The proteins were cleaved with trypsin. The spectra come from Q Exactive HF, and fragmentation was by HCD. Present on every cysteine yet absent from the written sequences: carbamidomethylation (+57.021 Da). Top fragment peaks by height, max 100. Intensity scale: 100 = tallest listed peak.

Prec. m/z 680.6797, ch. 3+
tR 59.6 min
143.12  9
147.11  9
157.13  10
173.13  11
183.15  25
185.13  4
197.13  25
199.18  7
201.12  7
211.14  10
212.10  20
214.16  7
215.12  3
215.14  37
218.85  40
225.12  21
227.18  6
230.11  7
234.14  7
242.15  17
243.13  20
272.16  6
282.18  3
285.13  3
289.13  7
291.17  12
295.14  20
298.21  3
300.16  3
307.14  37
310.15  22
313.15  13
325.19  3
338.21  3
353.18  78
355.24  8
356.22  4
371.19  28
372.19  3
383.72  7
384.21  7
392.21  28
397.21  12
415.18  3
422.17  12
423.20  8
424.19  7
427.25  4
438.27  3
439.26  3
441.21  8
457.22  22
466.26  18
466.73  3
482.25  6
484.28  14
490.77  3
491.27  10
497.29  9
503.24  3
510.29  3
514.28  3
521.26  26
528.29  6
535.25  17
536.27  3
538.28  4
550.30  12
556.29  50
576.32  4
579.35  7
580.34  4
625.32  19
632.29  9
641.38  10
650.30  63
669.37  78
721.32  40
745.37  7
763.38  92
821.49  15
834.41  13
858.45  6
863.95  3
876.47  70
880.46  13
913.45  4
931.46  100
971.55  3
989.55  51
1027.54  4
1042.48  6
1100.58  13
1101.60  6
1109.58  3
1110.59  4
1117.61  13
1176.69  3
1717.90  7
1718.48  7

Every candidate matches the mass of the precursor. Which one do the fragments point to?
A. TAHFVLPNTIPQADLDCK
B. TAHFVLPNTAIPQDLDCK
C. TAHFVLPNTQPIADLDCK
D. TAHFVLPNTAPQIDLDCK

C, peptide TAHFVLPNTQPIADLDCK. Matched fragment ions of the b and y series: 12 for A, 11 for B, 15 for C and 11 for D.

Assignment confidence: 0.99
Peak identities: 147.11: y1, 307.14: y2, 422.17: y3, 535.25: y4, 721.32: y6, 834.41: y7, 931.46: y8, 310.15: b3, 457.22: b4, 556.29: b5, 669.37: b6, 383.72: b7(2+), 880.46: b8, 491.27: b9(2+), 1109.58: b10, 289.13: y2-H2O, 913.45: y8-H2O, 1042.48: y9-NH3, 521.26: y9-H2O(2+), 538.28: b5-H2O, 482.25: b9-H2O(2+), 858.45: b16-H2O(2+), 528.29: a5, 641.38: a6, 282.18: internal PIA, 295.14: internal PNT-H2O, 300.16: internal IAD, 313.15: internal PNT, 325.19: internal LPN, 397.21: internal PIAD, 415.18: internal ADLD, 441.21: internal PNTQ, 497.29: internal HFVL, 510.29: internal PIADL, 1110.59: b10 M+1